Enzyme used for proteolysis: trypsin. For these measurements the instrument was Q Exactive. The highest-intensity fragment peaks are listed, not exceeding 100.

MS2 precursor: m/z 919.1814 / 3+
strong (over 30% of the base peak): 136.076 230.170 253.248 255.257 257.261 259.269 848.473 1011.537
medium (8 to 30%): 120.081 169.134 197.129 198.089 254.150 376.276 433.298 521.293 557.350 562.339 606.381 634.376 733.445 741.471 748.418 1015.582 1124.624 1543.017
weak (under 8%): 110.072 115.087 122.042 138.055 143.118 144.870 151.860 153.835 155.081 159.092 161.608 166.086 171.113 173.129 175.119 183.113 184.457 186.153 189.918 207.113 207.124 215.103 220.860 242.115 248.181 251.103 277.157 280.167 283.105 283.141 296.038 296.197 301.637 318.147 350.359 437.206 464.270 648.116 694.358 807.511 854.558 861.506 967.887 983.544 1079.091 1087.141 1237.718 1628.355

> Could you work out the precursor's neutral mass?
The neutral mass is 2754.522 Da, from (m/z − 1.00728) × 3.

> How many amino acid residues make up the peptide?
Residues: 21.

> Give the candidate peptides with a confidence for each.
(tmt)-FSGLVDYIISGPVVAM(ox)IWEGK(tmt) (prob. 0.95)

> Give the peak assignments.
848.473 (b_6) | 1011.537 (b_7) | 230.170 (tag ion) | 136.076 (immonium Y) | 1124.624 (b_8) | 634.376 (b_4) | 433.298 (y_2) | 562.339 (y_3) | 169.134 (PV-28 internal) | 748.418 (y_4) | 120.081 (immonium F) | 521.293 (b_3) | 733.445 (b_5) | 606.381 (a_4) | 376.276 (y_1) | 197.129 (PV internal) | 1015.582 (y_7-64) | 254.150 (GPV internal) | 464.270 (b_2) | 983.544 (a_7) | 861.506 (y_5) | 155.081 (GP internal) | 296.197 (PVV internal) | 318.147 (VAM(ox) internal) | 159.092 (immonium W) | 277.157 (YI internal) | 242.115 (SGP internal) | 171.113 (GL internal) | 215.103 (VD internal) | 143.118 (GL-28 internal)

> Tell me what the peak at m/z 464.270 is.
m/z 464.270 = b_2; the first 2 residues (FS), charge 1+.